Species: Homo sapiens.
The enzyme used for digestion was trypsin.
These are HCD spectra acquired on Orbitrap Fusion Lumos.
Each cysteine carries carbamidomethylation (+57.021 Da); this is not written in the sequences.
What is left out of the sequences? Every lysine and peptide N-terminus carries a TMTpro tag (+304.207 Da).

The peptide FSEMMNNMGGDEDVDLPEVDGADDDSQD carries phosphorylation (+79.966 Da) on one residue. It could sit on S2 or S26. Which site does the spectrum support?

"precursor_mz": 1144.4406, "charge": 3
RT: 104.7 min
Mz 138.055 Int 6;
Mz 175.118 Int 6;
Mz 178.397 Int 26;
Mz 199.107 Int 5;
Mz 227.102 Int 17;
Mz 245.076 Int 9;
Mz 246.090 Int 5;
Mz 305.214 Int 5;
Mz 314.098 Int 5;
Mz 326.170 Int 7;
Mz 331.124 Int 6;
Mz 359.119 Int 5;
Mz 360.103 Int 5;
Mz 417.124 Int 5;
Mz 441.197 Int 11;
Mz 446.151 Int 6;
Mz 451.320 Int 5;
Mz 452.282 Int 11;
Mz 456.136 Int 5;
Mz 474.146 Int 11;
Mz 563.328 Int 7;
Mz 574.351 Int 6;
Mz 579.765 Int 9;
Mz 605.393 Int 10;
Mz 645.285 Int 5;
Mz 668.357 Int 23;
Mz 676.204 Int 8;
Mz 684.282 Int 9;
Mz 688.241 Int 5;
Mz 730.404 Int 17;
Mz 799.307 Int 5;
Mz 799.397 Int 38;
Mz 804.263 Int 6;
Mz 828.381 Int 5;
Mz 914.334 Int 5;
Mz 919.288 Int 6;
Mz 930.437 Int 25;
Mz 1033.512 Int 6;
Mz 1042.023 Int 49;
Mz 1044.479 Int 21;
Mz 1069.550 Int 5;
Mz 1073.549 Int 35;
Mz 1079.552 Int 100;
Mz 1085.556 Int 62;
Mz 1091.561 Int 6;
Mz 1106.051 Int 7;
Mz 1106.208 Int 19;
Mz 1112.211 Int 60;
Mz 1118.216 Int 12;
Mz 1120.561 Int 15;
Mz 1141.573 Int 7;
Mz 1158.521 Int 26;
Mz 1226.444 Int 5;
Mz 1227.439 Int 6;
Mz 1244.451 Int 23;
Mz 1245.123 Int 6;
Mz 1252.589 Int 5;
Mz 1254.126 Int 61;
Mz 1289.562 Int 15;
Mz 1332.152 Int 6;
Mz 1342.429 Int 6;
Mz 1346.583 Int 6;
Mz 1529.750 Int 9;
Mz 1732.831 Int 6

Answer: S26 (FSEMMNNMGGDEDVDLPEVDGADDDS(ph)QD). Take b4 at 799.397, b5 at 930.437 and b7 at 1158.521: this evidence fits S26 and not S2.

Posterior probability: 99%
Labelled peaks: y2-NH3 245.076, MGG internal 246.090, whole tag 305.214, DLP internal 326.170, y3-H3PO4 331.124, GGDE internal 359.119, DED internal 360.103, GDED internal 417.124, PEVD internal 441.197, y4-H3PO4 446.151, b1 452.282, b3 668.357, y6-H3PO4 676.204, b4 799.397, y8-H3PO4 804.263, y9-H3PO4 919.288, b5 930.437, b6 1044.479, b7 1158.521, y12-H3PO4 1244.451, b8 1289.562, y12 1342.429, b9 1346.583